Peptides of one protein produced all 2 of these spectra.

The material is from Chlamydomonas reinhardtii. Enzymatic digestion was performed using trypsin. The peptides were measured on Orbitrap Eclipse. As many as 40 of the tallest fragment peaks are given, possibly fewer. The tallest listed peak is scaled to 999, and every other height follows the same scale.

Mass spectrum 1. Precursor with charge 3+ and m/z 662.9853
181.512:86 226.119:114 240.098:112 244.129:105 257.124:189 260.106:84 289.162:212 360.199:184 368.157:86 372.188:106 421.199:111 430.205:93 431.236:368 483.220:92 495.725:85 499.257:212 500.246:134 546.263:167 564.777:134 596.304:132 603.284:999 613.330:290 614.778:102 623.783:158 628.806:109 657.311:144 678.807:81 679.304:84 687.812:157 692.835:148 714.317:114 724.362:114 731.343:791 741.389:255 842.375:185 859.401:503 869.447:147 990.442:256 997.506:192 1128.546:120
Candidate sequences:
- DKQQLQQQMQQGDAAGGR, 0.99
Assigned peaks: 603.284: y7, 731.343: y8, 859.401: y9, 431.236: y5, 613.330: b5, 990.442: y10, 741.389: b6, 289.162: y3, 499.257: b8++, 997.506: b8, 257.124: QQ internal, 842.375: y9-NH3, 360.199: y4, 546.263: y6, 623.783: y12++, 687.812: y13++, 692.835: b11++, 869.447: b7, 657.311: precursor-NH3+++, 500.246: b4, 564.777: b9++, 596.304: b5-NH3, 1128.546: b9, 714.317: y8-NH3, 226.119: b2-H2O, 724.362: b6-NH3, 421.199: y9-H2O++, 628.806: b10++, 372.188: b3, 244.129: b2, 614.778: y12-H2O++, 430.205: y9++, 483.220: b4-NH3, 495.725: y10++, 679.304: y13-NH3++, 260.106: QM internal, 678.807: y13-H2O++

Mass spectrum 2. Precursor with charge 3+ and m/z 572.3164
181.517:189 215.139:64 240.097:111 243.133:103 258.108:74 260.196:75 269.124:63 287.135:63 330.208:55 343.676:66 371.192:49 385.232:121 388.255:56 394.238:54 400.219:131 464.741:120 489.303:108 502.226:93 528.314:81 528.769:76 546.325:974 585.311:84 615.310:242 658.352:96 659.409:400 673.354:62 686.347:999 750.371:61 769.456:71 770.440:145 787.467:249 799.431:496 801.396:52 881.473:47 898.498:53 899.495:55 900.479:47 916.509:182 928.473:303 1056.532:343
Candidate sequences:
- ERSELALEQLGTQLK, 0.99
Assigned peaks: 686.347: b6, 546.325: y5, 799.431: b7, 659.409: y6, 1056.532: b9, 928.473: b8, 787.467: y7, 615.310: b5, 916.509: y8, 770.440: y7-NH3, 400.219: b7++, 385.232: y7-H2O++, 464.741: b8++, 240.097: EQ-H2O internal, 489.303: y4, 243.133: EL internal, 658.352: a6, 502.226: b4, 585.311: b10++, 528.314: y5-H2O, 528.769: b9++, 260.196: y2, 258.108: EQ internal, 769.456: y7-H2O, 343.676: b6++, 215.139: EL-CO internal, 269.124: b2-NH3, 287.135: GTQ internal, 388.255: y3, 330.208: y6++, 899.495: y8-H2O M+1, 394.238: y7++, 898.498: y8-H2O, 371.192: LEQ internal, 900.479: a8

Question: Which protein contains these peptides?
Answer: Uncharacterized protein (CHLRE_10g430700v5, A0A2K3D9U8).